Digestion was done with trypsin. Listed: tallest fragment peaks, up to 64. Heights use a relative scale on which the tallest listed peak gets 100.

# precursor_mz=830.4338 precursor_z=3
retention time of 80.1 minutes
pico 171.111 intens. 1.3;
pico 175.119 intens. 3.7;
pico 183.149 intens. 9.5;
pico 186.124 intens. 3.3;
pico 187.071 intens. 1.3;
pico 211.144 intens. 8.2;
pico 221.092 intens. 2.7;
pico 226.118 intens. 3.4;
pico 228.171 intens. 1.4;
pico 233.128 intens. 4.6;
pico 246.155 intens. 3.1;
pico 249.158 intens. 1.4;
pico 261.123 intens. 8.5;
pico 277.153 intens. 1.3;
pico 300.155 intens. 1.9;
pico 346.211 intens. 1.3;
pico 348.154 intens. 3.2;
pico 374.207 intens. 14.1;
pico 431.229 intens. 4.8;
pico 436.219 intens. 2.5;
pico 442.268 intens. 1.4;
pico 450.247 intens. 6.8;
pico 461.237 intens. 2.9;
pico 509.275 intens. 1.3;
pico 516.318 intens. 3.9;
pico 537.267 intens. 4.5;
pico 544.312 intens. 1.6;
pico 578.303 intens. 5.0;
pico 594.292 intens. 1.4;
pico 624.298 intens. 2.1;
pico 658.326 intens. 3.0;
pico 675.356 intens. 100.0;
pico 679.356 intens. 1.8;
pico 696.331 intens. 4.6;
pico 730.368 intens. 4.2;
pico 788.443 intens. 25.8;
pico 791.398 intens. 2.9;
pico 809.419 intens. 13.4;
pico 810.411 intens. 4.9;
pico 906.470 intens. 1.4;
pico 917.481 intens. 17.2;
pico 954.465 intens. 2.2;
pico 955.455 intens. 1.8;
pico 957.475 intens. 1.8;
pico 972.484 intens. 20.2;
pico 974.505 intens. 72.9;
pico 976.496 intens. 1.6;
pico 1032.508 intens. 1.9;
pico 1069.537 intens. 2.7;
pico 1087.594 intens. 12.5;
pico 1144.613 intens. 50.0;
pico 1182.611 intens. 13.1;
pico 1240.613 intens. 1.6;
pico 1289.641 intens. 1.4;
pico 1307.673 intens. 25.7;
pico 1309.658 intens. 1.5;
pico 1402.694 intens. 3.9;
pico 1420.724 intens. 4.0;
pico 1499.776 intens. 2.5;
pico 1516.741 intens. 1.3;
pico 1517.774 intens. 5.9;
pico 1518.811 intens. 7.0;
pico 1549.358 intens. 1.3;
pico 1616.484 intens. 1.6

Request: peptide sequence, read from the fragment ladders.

Precursor record: m/z 830.4338 | charge 3+ | neutral mass 2488.280 Da.

We read the y series from the C-terminus, starting from water plus a proton (19.018):
y1 175.119: +156.101 = R
y2 246.155: +71.036 = A
y4 450.247: +204.092 = a gap, perhaps F + G
y5 578.303: +128.056 = Q
y6 675.356: +97.053 = P
y7 788.443: +113.087 = L/I
y8 917.481: +129.038 = E
y9 974.505: +57.024 = G
y10 1087.594: +113.089 = L/I
y11 1144.613: +57.019 = G
y12 1307.673: +163.060 = Y
MH+ minus the last y ion: 1181.61 = an unread stretch

b series, reading in from the N-terminus, initial value a proton (1.007):
b2 221.092: +220.085 = a gap, perhaps G + Y
b4 436.219: +215.127 = a gap, perhaps K + S
b6 696.331: +260.112 = a gap, perhaps L/I + M(+15.99), or P + Y
b7 809.419: +113.088 = L/I
b8 972.484: +163.065 = Y
b9 1069.537: +97.053 = P
b10 1182.611: +113.074 = L/I
b12 1402.694: +220.083 = a gap, perhaps G + Y

What the steps support is (220.085 Da)(215.127 Da)(260.112 Da)LYPLYGLGELPQ(204.092 Da)AR; they leave the rest open. Mass does not tell L from I, so L stands for either.

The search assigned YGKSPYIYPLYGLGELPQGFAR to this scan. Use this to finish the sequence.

220.085 = YG (calculated 220.085)
215.127 = KS (calculated 215.127)
260.112 = PY (calculated 260.116)
204.092 = GF (calculated 204.090)
Its calculated mass is 2488.279 Da, and the precursor gives 2488.280.

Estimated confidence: 0.99
Assignments:
171.111  internal-GL
175.119  y1
183.149  internal-PL-CO
186.124  internal-GK
187.071  internal-GE
211.144  internal-PL
221.092  b2
226.118  internal-PQ
233.128  internal-PY-CO
246.155  y2
249.158  internal-YI-CO
261.123  internal-PY
277.153  internal-YI
300.155  internal-LGE
348.154  internal-SPY
374.207  internal-PYI
431.229  internal-PLYG
436.219  b4
450.247  y4
461.237  internal-SPYI
537.267  internal-PYIY
544.312  internal-PLYGL
578.303  y5
658.326  y6-NH3
675.356  y6
696.331  b6
788.443  y7
791.398  b7-H2O
809.419  b7
917.481  y8
954.465  b8-H2O
955.455  b8-NH3
957.475  y9-NH3
972.484  b8
974.505  y9
1069.537  b9
1087.594  y10
1144.613  y11
1182.611  b10
1307.673  y12
1402.694  b12